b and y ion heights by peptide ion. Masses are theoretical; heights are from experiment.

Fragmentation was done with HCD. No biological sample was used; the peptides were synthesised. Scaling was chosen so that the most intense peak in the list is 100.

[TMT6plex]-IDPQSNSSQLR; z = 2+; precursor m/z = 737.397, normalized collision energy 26
MZ 175.119 | y 8 | annotation y1
MZ 343.254 | y 12 | annotation b1
MZ 458.281 | y 100 | annotation b2
MZ 1016.512 | y 80 | annotation y9
MZ 1131.539 | y 12 | annotation y10

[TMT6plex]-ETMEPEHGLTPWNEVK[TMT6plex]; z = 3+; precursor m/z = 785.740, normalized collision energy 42
MZ 359.213 | y 24 | annotation b1
MZ 376.276 | y 61 | annotation y1
MZ 460.260 | y 28 | annotation b2
MZ 475.344 | y 36 | annotation y2
MZ 542.253 | y 29 | annotation b7++
MZ 570.763 | y 32 | annotation b8++
MZ 591.301 | y 33 | annotation b3
MZ 604.387 | y 15 | annotation y3
MZ 718.430 | y 26 | annotation y4
MZ 720.344 | y 100 | annotation b4
MZ 817.396 | y 10 | annotation b5
MZ 819.395 | y 1 | annotation b12++
MZ 904.509 | y 10 | annotation y5
MZ 946.439 | y 64 | annotation b6
MZ 1001.562 | y 19 | annotation y6
MZ 1083.498 | y 2 | annotation b7
MZ 1102.609 | y 2 | annotation y7
MZ 1140.519 | y 3 | annotation b8

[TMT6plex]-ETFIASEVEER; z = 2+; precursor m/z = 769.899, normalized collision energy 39
MZ 175.119 | y 92 | annotation y1
MZ 304.162 | y 100 | annotation y2
MZ 359.213 | y 56 | annotation b1
MZ 433.204 | y 9 | annotation y3
MZ 460.260 | y 39 | annotation b2
MZ 532.273 | y 35 | annotation y4
MZ 607.329 | y 67 | annotation b3
MZ 661.315 | y 3 | annotation y5
MZ 720.413 | y 52 | annotation b4
MZ 748.347 | y 15 | annotation y6
MZ 791.450 | y 37 | annotation b5
MZ 819.384 | y 29 | annotation y7
MZ 878.482 | y 20 | annotation b6
MZ 932.468 | y 18 | annotation y8
MZ 1007.525 | y 35 | annotation b7
MZ 1079.537 | y 16 | annotation y9
MZ 1106.593 | y 11 | annotation b8
MZ 1180.584 | y 32 | annotation y10
MZ 1235.636 | y 11 | annotation b9
MZ 1364.678 | y 10 | annotation b10

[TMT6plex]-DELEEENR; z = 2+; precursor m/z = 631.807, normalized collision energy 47
MZ 175.119 | y 80 | annotation y1
MZ 289.162 | y 79 | annotation y2
MZ 345.197 | y 63 | annotation b1
MZ 418.204 | y 25 | annotation y3
MZ 474.240 | y 100 | annotation b2
MZ 547.247 | y 21 | annotation y4
MZ 587.324 | y 52 | annotation b3
MZ 676.290 | y 8 | annotation y5
MZ 716.366 | y 56 | annotation b4
MZ 789.374 | y 14 | annotation y6
MZ 845.409 | y 24 | annotation b5
MZ 918.416 | y 21 | annotation y7
MZ 974.452 | y 5 | annotation b6

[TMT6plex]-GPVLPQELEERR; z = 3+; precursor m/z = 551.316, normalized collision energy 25
MZ 166.114 | y 100 | annotation y2++
MZ 175.119 | y 20 | annotation y1
MZ 230.635 | y 30 | annotation y3++
MZ 287.192 | y 5 | annotation b1
MZ 295.156 | y 1 | annotation y4++
MZ 331.220 | y 5 | annotation y2
MZ 351.698 | y 24 | annotation y5++
MZ 416.220 | y 2 | annotation y6++
MZ 460.263 | y 3 | annotation y3
MZ 483.313 | y 21 | annotation b3
MZ 528.775 | y 22 | annotation y8++
MZ 585.317 | y 1 | annotation y9++
MZ 589.305 | y 4 | annotation y4
MZ 596.397 | y 54 | annotation b4
MZ 683.378 | y 7 | annotation y11++
MZ 702.389 | y 4 | annotation y5
MZ 739.414 | y 25 | annotation b11++
MZ 821.508 | y 2 | annotation b6
MZ 831.432 | y 3 | annotation y6
MZ 950.551 | y 11 | annotation b7
MZ 959.490 | y 2 | annotation y7
MZ 1192.677 | y 8 | annotation b9
MZ 1321.720 | y 26 | annotation b10

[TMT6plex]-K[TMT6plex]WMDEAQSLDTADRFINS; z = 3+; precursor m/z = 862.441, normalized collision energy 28
MZ 220.093 | y 15 | annotation y2
MZ 452.778 | y 15 | annotation b3++
MZ 510.291 | y 100 | annotation b4++
MZ 574.812 | y 38 | annotation b5++
MZ 610.331 | y 31 | annotation b6++
MZ 636.346 | y 23 | annotation y5
MZ 674.360 | y 69 | annotation b7++
MZ 717.876 | y 46 | annotation b8++
MZ 774.418 | y 23 | annotation b9++
MZ 822.410 | y 15 | annotation y7
MZ 831.932 | y 85 | annotation b10++
MZ 882.456 | y 8 | annotation b11++
MZ 923.458 | y 38 | annotation y8
MZ 975.488 | y 23 | annotation b13++
MZ 1038.485 | y 31 | annotation y9
MZ 1151.569 | y 15 | annotation y10
MZ 1183.614 | y 15 | annotation b16++
MZ 1238.601 | y 23 | annotation y11
MZ 1566.740 | y 8 | annotation y14

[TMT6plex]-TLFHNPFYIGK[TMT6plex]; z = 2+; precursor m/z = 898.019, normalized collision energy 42
MZ 331.218 | y 90 | annotation b1
MZ 376.276 | y 30 | annotation y1
MZ 421.740 | y 12 | annotation b5++
MZ 433.297 | y 65 | annotation y2
MZ 444.302 | y 100 | annotation b2
MZ 470.266 | y 5 | annotation b6++
MZ 546.381 | y 31 | annotation y3
MZ 591.370 | y 74 | annotation b3
MZ 709.445 | y 21 | annotation y4
MZ 728.429 | y 31 | annotation b4
MZ 842.472 | y 24 | annotation b5
MZ 856.513 | y 7 | annotation y5
MZ 939.525 | y 3 | annotation b6
MZ 953.566 | y 38 | annotation y6
MZ 1067.609 | y 5 | annotation y7
MZ 1086.593 | y 3 | annotation b7
MZ 1204.668 | y 2 | annotation y8
MZ 1249.657 | y 1 | annotation b8

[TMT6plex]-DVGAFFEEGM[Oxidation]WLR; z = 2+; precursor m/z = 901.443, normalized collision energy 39
MZ 175.119 | y 52 | annotation y1
MZ 288.203 | y 11 | annotation y2
MZ 345.197 | y 100 | annotation b1
MZ 444.266 | y 25 | annotation b2
MZ 474.282 | y 14 | annotation y3
MZ 501.287 | y 36 | annotation b3
MZ 572.324 | y 55 | annotation b4
MZ 678.339 | y 2 | annotation y5
MZ 719.393 | y 60 | annotation b5
MZ 807.382 | y 1 | annotation y6
MZ 866.461 | y 30 | annotation b6
MZ 995.504 | y 28 | annotation b7
MZ 1124.546 | y 17 | annotation b8
MZ 1181.568 | y 24 | annotation b9
MZ 1328.603 | y 1 | annotation b10

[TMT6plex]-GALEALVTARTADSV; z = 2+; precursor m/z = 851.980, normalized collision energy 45
MZ 118.086 | y 3 | annotation y1
MZ 205.118 | y 6 | annotation y2
MZ 287.192 | y 38 | annotation b1
MZ 358.229 | y 56 | annotation b2
MZ 471.313 | y 32 | annotation b3
MZ 600.355 | y 71 | annotation b4
MZ 606.369 | y 4 | annotation b10++
MZ 648.331 | y 3 | annotation y6
MZ 656.893 | y 1 | annotation b11++
MZ 671.393 | y 100 | annotation b5
MZ 719.368 | y 3 | annotation y7
MZ 749.925 | y 7 | annotation b13++
MZ 784.477 | y 54 | annotation b6
MZ 820.416 | y 6 | annotation y8
MZ 883.545 | y 15 | annotation b7
MZ 919.484 | y 4 | annotation y9
MZ 984.593 | y 4 | annotation b8
MZ 1032.568 | y 2 | annotation y10
MZ 1103.605 | y 8 | annotation y11
MZ 1232.648 | y 2 | annotation y12
MZ 1345.732 | y 3 | annotation y13

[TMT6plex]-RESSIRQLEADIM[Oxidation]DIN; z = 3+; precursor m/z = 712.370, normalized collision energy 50
MZ 133.061 | y 65 | annotation y1
MZ 193.639 | y 6 | annotation b1++
MZ 246.145 | y 5 | annotation y2
MZ 345.193 | y 14 | annotation b4++
MZ 386.271 | y 24 | annotation b1
MZ 479.785 | y 46 | annotation b6++
MZ 515.314 | y 6 | annotation b2
MZ 543.815 | y 10 | annotation b7++
MZ 600.357 | y 9 | annotation b8++
MZ 602.346 | y 4 | annotation b3
MZ 664.878 | y 32 | annotation b9++
MZ 689.378 | y 6 | annotation b4
MZ 700.396 | y 20 | annotation b10++
MZ 757.910 | y 100 | annotation b11++
MZ 802.462 | y 11 | annotation b5
MZ 814.452 | y 5 | annotation b12++

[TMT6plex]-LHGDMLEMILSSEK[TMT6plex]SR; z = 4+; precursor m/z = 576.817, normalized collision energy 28
MZ 175.119 | y 2 | annotation y1
MZ 240.660 | y 8 | annotation b2++
MZ 269.171 | y 4 | annotation b3++
MZ 310.208 | y 2 | annotation y3++
MZ 326.684 | y 59 | annotation b4++
MZ 343.254 | y 3 | annotation b1
MZ 374.729 | y 1 | annotation y4++
MZ 383.566 | y 2 | annotation y8+++
MZ 392.205 | y 73 | annotation b5++
MZ 418.245 | y 7 | annotation y5++
MZ 427.246 | y 3 | annotation y9+++
MZ 448.747 | y 38 | annotation b6++
MZ 461.761 | y 32 | annotation y6++
MZ 480.313 | y 8 | annotation b2
MZ 507.955 | y 3 | annotation y11+++
MZ 513.268 | y 84 | annotation b7++
MZ 518.303 | y 65 | annotation y7++
MZ 551.635 | y 2 | annotation y12+++
MZ 574.845 | y 66 | annotation y8++
MZ 578.788 | y 37 | annotation b8++
MZ 635.330 | y 8 | annotation b9++
MZ 640.366 | y 84 | annotation y9++
MZ 652.362 | y 10 | annotation b4
MZ 691.872 | y 1 | annotation b10++
MZ 704.887 | y 100 | annotation y10++
MZ 761.429 | y 28 | annotation y11++
MZ 783.402 | y 12 | annotation b5
MZ 826.949 | y 9 | annotation y12++
MZ 884.463 | y 2 | annotation y13++
MZ 896.486 | y 4 | annotation b6
MZ 912.974 | y 5 | annotation y14++
MZ 1025.529 | y 3 | annotation b7
MZ 1156.569 | y 3 | annotation b8

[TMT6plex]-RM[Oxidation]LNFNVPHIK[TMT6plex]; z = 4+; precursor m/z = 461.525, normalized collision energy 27
MZ 193.639 | y 2 | annotation b1++
MZ 245.184 | y 3 | annotation y2++
MZ 267.157 | y 2 | annotation b2++
MZ 313.713 | y 7 | annotation y3++
MZ 362.239 | y 37 | annotation y4++
MZ 376.276 | y 78 | annotation y1
MZ 380.720 | y 3 | annotation b4++
MZ 411.774 | y 2 | annotation y5++
MZ 452.247 | y 52 | annotation b9+++
MZ 454.255 | y 9 | annotation b5++
MZ 468.795 | y 2 | annotation y6++
MZ 489.360 | y 99 | annotation y2
MZ 489.941 | y 5 | annotation b10+++
MZ 511.276 | y 61 | annotation b6++
MZ 542.329 | y 5 | annotation y7++
MZ 560.810 | y 100 | annotation b7++
MZ 599.351 | y 3 | annotation y8++
MZ 609.337 | y 7 | annotation b8++
MZ 626.419 | y 18 | annotation y3
MZ 677.866 | y 14 | annotation b9++
MZ 723.471 | y 6 | annotation y4